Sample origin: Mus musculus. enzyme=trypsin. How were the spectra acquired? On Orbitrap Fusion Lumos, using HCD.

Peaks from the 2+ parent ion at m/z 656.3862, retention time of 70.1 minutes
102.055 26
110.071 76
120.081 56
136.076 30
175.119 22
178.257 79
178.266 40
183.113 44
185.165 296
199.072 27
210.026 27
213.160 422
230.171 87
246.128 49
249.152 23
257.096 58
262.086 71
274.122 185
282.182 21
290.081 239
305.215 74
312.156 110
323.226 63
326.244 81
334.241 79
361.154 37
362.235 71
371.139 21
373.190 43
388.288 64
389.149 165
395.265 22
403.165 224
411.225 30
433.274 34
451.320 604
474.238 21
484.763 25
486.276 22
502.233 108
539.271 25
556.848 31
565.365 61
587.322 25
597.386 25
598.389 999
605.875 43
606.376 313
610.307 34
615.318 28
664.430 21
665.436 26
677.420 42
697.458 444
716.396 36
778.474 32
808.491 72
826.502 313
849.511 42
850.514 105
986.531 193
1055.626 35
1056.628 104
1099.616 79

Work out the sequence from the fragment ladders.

Precursor record: m/z 656.3862 | charge 2+ | neutral mass 1310.758 Da.

The y ions, taken from the C-terminus, build up from water plus a proton (19.018):
y1 451.320: +432.302 = K(+304.21)
y2 598.389: +147.069 = F
y3 697.458: +99.069 = V
y4 826.502: +129.044 = E
y5 986.531: +160.029 = C(+57.02)
y6 1099.616: +113.085 = L/I
Delta (MH+ - last y): 212.15 = a gap that fits L/I + V (order open)

b ions, from the N-terminus, starting at a proton (1.007):
b2 213.160: +212.153 = a gap that fits L/I + V (order open)
b3 326.244: +113.084 = L/I
b4 486.276: +160.032 = C(+57.02)
b5 615.318: +129.042 = E
Spacing between the final b ion and MH+ minus water: 678.44 = an unresolved gap

Partial sequence: [gap 212.153]LC[Carbamidomethyl]EVFK[TMTpro]. L = Leu or Ile.

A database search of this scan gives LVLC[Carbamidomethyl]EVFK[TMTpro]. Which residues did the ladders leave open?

Gap 212.153 -> LV (212.152)
The whole peptide comes to 1310.759 Da, against 1310.758 measured.

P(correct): 0.99
Assignments:
mz,ion
451.320,y1
598.389,y2
697.458,y3
826.502,y4
986.531,y5
1099.616,y6
213.160,b2
326.244,b3
486.276,b4
615.318,b5
808.491,y4-H2O
484.763,y5-H2O^2+
185.165,a2
587.322,a5
246.128,internal LC[Carbamidomethyl]-CO
262.086,internal C[Carbamidomethyl]E-CO
274.122,internal LC[Carbamidomethyl]
290.081,internal C[Carbamidomethyl]E
371.139,internal C[Carbamidomethyl]EV-H2O
373.190,internal VLC[Carbamidomethyl]
389.149,internal C[Carbamidomethyl]EV
403.165,internal LC[Carbamidomethyl]E
502.233,internal VLC[Carbamidomethyl]E
102.055,Imm-E
120.081,Imm-F
305.215,tag ion